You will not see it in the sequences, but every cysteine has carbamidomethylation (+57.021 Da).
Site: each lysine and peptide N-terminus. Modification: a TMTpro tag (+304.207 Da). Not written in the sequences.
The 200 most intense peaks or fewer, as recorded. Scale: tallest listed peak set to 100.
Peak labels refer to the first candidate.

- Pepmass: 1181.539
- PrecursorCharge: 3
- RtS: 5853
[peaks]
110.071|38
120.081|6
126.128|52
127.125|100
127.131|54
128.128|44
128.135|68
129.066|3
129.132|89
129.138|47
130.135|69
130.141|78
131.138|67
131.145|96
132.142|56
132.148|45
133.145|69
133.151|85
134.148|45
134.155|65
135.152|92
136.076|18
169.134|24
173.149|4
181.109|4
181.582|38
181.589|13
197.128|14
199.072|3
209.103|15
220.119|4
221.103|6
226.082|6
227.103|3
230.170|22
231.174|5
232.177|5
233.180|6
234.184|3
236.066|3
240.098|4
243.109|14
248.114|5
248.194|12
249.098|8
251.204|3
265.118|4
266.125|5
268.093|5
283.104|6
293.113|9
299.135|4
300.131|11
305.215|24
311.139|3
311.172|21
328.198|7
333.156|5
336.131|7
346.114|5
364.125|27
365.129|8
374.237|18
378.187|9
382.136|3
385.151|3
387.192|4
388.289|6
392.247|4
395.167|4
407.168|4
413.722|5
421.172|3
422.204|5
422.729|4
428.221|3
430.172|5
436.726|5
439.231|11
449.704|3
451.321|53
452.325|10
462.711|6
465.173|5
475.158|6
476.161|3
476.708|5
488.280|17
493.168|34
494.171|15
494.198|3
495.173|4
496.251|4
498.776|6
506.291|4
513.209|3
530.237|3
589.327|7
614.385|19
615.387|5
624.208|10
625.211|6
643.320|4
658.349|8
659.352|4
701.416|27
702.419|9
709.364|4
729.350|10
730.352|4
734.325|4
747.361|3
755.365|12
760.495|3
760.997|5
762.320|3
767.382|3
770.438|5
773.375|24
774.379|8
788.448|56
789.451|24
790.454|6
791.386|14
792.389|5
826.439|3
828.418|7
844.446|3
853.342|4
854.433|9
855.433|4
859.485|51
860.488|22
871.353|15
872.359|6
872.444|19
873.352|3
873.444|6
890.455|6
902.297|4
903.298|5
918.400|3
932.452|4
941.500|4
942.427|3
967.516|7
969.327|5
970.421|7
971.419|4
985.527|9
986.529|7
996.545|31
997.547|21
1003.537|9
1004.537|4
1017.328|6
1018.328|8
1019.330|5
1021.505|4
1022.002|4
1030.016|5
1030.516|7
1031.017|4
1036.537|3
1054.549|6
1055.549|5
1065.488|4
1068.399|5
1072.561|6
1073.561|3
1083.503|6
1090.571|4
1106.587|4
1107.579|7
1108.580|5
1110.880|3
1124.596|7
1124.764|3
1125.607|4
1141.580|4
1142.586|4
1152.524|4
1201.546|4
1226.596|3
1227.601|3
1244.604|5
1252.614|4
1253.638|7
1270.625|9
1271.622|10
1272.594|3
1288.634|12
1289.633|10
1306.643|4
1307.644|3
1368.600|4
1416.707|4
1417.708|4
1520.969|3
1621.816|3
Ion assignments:
451.32	y1 +K
614.39	y2 +Y
701.42	y3 +S
788.45	y4 +S
859.49	y5 +A
996.55	y6 +H
498.78	y6²⁺
1124.60	y7 +Q
1253.64	y8 +E
1416.71	y9 +Y
1030.02	y15²⁺
969.33	b5
1068.40	b6 +V
770.44	y4-H2O
1106.59	y7-H2O
1107.58	y7-NH3
1021.51	y15-NH3²⁺
488.28	b2-H3PO4
589.33	b3-H3PO4
871.35	b5-H3PO4
970.42	b6-H3PO4
1083.50	b7-H3PO4
300.13	NQG internal
311.17	PVN internal
333.16	QGF internal
395.17	EQH internal
421.17	YEQ internal
439.23	PVNQ internal
496.25	PVNQG internal
643.32	PVNQGF internal
110.07	H immonium
120.08	F immonium
136.08	Y immonium
305.22	whole tag
126.13	reporter ion
127.13	reporter ion
127.13	reporter ion
128.13	reporter ion
128.14	reporter ion
129.13	reporter ion
129.14	reporter ion
130.14	reporter ion
130.14	reporter ion
131.14	reporter ion
131.15	reporter ion
132.14	reporter ion
132.15	reporter ion
133.15	reporter ion
133.15	reporter ion
134.15	reporter ion
134.16	reporter ion
135.15	reporter ion
452.33	y1+i
615.39	y2+i
702.42	y3+i
789.45	y4+i
790.45	y4+2i
860.49	y5+i
872.36	b5-H3PO4+i
971.42	b6-H3PO4+i
997.55	y6+i
1022.00	y15-NH3²⁺+i
1030.52	y15²⁺+i
1031.02	y15²⁺+2i
1108.58	y7-NH3+i
1125.61	y7+i
1417.71	y9+i
Plausible peptides:
1. S[+79.9663]NTS[+79.9663]DVLSSEPVNQGFYEQHASSYK [45%]
2. S[+79.9663]NTSDVLSS[+79.9663]EPVNQGFYEQHASSYK [25%]
3. SNT[+79.9663]S[+79.9663]DVLSSEPVNQGFYEQHASSYK [15%]
4. SNT[+79.9663]SDVLSS[+79.9663]EPVNQGFYEQHASSYK [5%]
Organism: Plasmodium falciparum

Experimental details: Sample origin: Plasmodium falciparum 3D7. Saponin-lysed schizonts, urea extraction, LysC/trypsin digestion, TMTpro 18-plex labelling, SMOAC (TiO2 and Fe-NTA) phosphopeptide enrichment, high-pH reversed-phase fractionation; nanoLC on 50 cm EASY-Spray column, Orbitrap DDA with HCD MS2 and SPS MS3. The peptides come from proteins digested with trypsin. The spectra come from Orbitrap Eclipse, and fragmentation was by HCD.